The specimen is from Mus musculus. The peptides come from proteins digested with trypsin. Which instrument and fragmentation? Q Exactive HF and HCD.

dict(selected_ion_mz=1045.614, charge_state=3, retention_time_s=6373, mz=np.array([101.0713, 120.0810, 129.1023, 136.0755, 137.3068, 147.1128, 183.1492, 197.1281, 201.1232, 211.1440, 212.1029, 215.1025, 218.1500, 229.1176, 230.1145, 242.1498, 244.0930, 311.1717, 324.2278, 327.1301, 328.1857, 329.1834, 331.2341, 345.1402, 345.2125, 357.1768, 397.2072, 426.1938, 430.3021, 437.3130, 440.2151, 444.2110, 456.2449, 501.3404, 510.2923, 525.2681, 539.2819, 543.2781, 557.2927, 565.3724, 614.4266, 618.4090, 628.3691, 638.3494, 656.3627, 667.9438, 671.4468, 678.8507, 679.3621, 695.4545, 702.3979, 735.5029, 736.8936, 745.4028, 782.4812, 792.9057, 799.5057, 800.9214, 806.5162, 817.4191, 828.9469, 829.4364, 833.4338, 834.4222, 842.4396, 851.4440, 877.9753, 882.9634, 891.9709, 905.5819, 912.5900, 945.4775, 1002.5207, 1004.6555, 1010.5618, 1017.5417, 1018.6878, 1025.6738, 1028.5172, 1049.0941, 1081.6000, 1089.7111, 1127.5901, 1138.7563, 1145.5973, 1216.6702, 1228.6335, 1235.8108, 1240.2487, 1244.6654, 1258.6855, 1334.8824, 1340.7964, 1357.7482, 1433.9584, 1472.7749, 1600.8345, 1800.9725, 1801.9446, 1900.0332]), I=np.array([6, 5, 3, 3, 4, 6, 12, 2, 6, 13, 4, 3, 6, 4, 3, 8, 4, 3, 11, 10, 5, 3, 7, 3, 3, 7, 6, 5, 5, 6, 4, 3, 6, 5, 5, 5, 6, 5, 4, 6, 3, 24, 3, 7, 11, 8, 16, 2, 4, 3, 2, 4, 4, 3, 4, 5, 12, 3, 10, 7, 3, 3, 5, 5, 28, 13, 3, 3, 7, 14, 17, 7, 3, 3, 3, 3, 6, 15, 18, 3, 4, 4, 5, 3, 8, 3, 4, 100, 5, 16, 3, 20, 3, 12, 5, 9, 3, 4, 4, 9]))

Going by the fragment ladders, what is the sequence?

The precursor at m/z 1045.614 with charge 3+ has a neutral mass of 3133.820 Da.

y-ion ladder, read starting at the C-terminus, from H2O plus a proton (19.018):
y1 147.1128: +128.0950 = K
y2 218.1500: +71.0372 = A
y3 331.2341: +113.0841 = L/I
y4 430.3021: +99.0680 = V
y5 501.3404: +71.0383 = A
y6 614.4266: +113.0862 = L/I
y7 671.4468: +57.0202 = G
y8 799.5057: +128.0589 = Q
y9 912.5900: +113.0843 = L/I
y10 1025.6738: +113.0838 = L/I
y11 1138.7563: +113.0825 = L/I
y12 1235.8108: +97.0545 = P
y13 1334.8824: +99.0716 = V
y14 1433.9584: +99.0760 = V
Gap from the last y ion to MH+: 1700.87 = residues not identified by this step

The b ions, taken from the N-terminus, build up from a proton (1.007):
b2 215.1025: +214.0952 = possibly D + V (order not shown)
b3 328.1857: +113.0832 = L/I
b4 456.2449: +128.0592 = Q
b5 543.2781: +87.0332 = S
b6 656.3627: +113.0846 = L/I
b? 1010.5618: +354.1991 = residues not identified by this step
b? 1081.6000: +71.0382 = A
b? 1244.6654: +163.0654 = Y
b? 1357.7482: +113.0828 = L/I
b? 1472.7749: +115.0267 = D
b? 1600.8345: +128.0596 = Q
b? 1900.0332: +299.1987 = residues not identified by this step

The complement of y 1433.9584 lies 101.04 from b 1600.8345: T

These singly charged ions give only part of the sequence: {214.0952}LQSL{354.1991}AYLDQTVVPLLLQGLAVLAK. Mass does not tell L from I, so L stands for either.

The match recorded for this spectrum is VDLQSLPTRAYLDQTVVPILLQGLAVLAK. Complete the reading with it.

- VD: calculated 214.095, observed 214.0952
- PTR: calculated 354.202, observed 354.1991
Whole peptide: calculated 3133.811 Da, measured 3133.820.

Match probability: 99%
Ion assignments: 1235.8108 [y12], 842.4396 [b15-H2O^2], 618.4090 [y12^2], 1334.8824 [y13], 912.5900 [y9], 671.4468 [y7], 1244.6654 [b11], 1025.6738 [y10], 211.1440 [int. LP], 851.4440 [b15^2], 1357.7482 [b12], 183.1492 [int. LP-CO], 799.5057 [y8], 324.2278 [int. PIL], 656.3627 [b6], 327.1301 [int. DQT-H2O], 1900.0332 [b17], 1472.7749 [b13], 242.1498 [int. LQ], 667.9438 [y13^2], 357.1768 [int. DLQ], 331.2341 [y3], 891.9709 [b16-H2O^2], 638.3494 [b6-H2O], 101.0713 [immonium Q], 201.1232 [y2-NH3], 565.3724 [int. PILLQ], 147.1128 [y1], 218.1500 [y2], 456.2449 [b4], 437.3130 [int. PILL], 501.3404 [y5], 1433.9584 [y14], 328.1857 [b3], 543.2781 [b5], 1240.2487 [y23^2], 430.3021 [y4], 525.2681 [b5-H2O], 1081.6000 [b10], 212.1029 [int. QT-H2O], 782.4812 [y8-NH3], 229.1176 [int. DL], 736.8936 [b13^2], 244.0930 [int. DQ], 1138.7563 [y11], 215.1025 [b2], 329.1834 [int. LQS], 800.9214 [b14^2], 1216.6702 [a11], 444.2110 [int. DLQS], 136.0755 [immonium Y], 345.1402 [int. DQT], 311.1717 [int. LQS-H2O], 1010.5618 [b9], 614.4266 [y6], 129.1023 [y1-H2O], 628.3691 [a6], 230.1145 [int. QT], 1600.8345 [b14], 197.1281 [int. VP], 702.3979 [int. PTRAYL]